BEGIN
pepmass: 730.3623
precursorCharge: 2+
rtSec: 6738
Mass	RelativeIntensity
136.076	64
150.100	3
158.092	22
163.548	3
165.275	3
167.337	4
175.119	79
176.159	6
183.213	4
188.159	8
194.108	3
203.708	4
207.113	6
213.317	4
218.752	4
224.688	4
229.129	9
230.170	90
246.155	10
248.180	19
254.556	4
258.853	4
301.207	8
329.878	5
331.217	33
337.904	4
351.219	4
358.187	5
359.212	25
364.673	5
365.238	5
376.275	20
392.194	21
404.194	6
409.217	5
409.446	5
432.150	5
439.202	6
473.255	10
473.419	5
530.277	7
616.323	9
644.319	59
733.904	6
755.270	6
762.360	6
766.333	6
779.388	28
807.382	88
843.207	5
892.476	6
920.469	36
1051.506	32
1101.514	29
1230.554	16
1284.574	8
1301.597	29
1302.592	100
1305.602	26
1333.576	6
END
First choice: [TMT6plex]-ENGNYIMYAR
Assignment confidence: high
Lower-ranked matches: none in contention
Modifications: a TMT 6/10/11-plex tag on the N-terminus
Calculated mass: 1458.7128 Da
Intensity explained: 64%
Bonds covered: 9 of 9
Taxon: Homo sapiens
Precursor neutral mass: 1458.710 Da
Residues the ladder does not order: none
Fragment annotation: 136.08 [immonium Y] | 158.09 [y1-NH3] | 175.12 [y1] | 229.13 [y2-NH3] | 230.17 [whole tag] | 246.16 [y2] | 331.22 [a1] | 359.21 [b1] | 392.19 [y3-NH3] | 409.22 [y3] | 473.26 [b2] | 530.28 [b3] | 616.32 [a4] | 644.32 [b4] | 779.39 [a5] | 807.38 [b5] | 892.48 [a6] | 920.47 [b6] | 1051.51 [b7] | 1101.51 [y9]

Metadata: The sample was taken from Homo sapiens. Sample details: material: lung tissue; clinical group: never-smoker lung adenocarcinoma without EGFR or ALK alteration; extract: tryptic peptides, high-pH reversed-phase fraction, global proteome; fraction: 6. Enzyme used for proteolysis: trypsin. MS2 spectra: HCD, acquired on Q Exactive.